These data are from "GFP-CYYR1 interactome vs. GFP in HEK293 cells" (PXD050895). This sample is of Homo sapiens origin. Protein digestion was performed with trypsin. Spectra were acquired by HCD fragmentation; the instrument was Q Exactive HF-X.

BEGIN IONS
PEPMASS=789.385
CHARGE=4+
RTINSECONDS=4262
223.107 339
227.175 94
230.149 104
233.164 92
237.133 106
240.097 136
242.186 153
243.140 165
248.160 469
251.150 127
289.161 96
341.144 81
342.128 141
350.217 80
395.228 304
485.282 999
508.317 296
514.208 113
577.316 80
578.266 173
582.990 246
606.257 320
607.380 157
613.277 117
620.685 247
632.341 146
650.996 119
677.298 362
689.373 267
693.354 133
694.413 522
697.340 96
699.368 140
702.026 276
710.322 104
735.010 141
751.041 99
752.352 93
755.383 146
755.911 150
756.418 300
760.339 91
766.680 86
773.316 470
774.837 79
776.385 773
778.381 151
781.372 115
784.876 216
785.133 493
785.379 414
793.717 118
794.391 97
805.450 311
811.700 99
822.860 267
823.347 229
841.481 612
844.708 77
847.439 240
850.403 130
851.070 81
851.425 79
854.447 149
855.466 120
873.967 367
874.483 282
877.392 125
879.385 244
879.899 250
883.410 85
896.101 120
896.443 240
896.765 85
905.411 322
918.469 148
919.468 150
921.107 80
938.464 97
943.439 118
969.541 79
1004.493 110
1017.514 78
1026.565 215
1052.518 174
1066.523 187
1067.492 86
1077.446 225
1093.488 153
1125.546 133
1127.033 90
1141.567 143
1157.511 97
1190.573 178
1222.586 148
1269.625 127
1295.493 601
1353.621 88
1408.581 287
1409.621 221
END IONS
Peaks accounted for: y2-H2O at 230.149, internal HV at 237.133, b2 at 240.097, internal LK at 242.186, y2 at 248.160, internal IH at 251.150, b3 at 341.144, internal IHV at 350.217, y3 at 395.228, y8++ at 485.282, y4 at 508.317, a5 at 578.266, y15+++ at 582.990, b5 at 606.257, y5 at 607.380, y16+++ at 620.685, b6 at 677.298, y18+++ at 693.354, y6 at 694.413, y12++ at 699.368, b19+++ at 710.322, y13++ at 755.911, b14++ at 773.316, parent-H2O++++ at 784.876, parent-NH3++++ at 785.133, parent-NH3++++ 13C at 785.379, y21+++ at 793.717, y14++ at 805.450, b15++ at 822.860, y7 at 841.481, y15++ at 873.967, b16++ at 879.385, y24+++ at 896.101, y24+++ 13C at 896.443, b8 at 905.411, b17++ at 943.439, y8 at 969.541, y9 at 1026.565, b10 at 1077.446, b20++ at 1093.488, y20++ at 1125.546, y10 at 1141.567, b21++ at 1157.511, y11 at 1269.625, b12 at 1295.493, b13 at 1408.581
Top hit: (-17.03)-QQTQHAVEGDCDIHVLKQDGQFSVLFTK
ID confidence: 99%
Chemical formula: C138H212N38O45S
Matched intensity: 59%
Protein's organism: Bos taurus
Residues whose order the peaks leave open: Q1-Q2, G9-D10, C11-D12, T27-K28